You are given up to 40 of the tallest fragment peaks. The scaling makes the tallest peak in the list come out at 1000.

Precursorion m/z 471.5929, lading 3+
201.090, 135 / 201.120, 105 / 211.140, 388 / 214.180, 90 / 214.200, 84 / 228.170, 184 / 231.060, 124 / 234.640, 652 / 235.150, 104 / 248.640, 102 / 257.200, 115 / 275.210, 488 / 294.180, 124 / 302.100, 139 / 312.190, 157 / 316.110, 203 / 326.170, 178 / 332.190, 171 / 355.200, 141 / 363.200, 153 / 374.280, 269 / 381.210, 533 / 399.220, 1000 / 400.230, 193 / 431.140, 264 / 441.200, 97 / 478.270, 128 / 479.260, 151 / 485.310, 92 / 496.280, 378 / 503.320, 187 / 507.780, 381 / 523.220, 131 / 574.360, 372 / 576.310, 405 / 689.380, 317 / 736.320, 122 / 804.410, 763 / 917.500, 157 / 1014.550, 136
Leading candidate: PLTSPLDDAEVKK
Certainty: 0.99
Runners-up: n/a
Calculated monoisotopic mass: 1411.7559 Da
Error: +0.7 ppm
Explained intensity: 70%
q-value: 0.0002
Protein: Vesicle-associated membrane protein-associated protein B (Vapb, Q9Z269)
Residues: 156-168
Protein's organism: Rattus norvegicus
Residues whose order the peaks leave open: P1-L2
Interpreted peaks: 211.140 (b2); 228.170 (int(VK)); 231.060 (int(DD)); 257.200 (y2-18); 275.210 (y2); 294.180 (b3-18); 302.100 (int(DDA)); 312.190 (b3); 326.170 (int(PLD)); 374.280 (y3); 381.210 (b4-18); 399.220 (b4); 431.140 (int(DDAE)); 441.200 (int(PLDD)); 478.270 (b5-18); 485.310 (y4-18); 496.280 (b5); 503.320 (y4); 507.780 (y9^2); 574.360 (y5); 689.380 (y6); 804.410 (y7); 917.500 (y8); 1014.550 (y9)

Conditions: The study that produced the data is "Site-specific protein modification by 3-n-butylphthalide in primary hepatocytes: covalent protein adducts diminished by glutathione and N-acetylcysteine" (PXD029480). organism=Rattus norvegicus. Digestion of the proteins employed trypsin. The spectra were recorded on Q Exactive HF-X.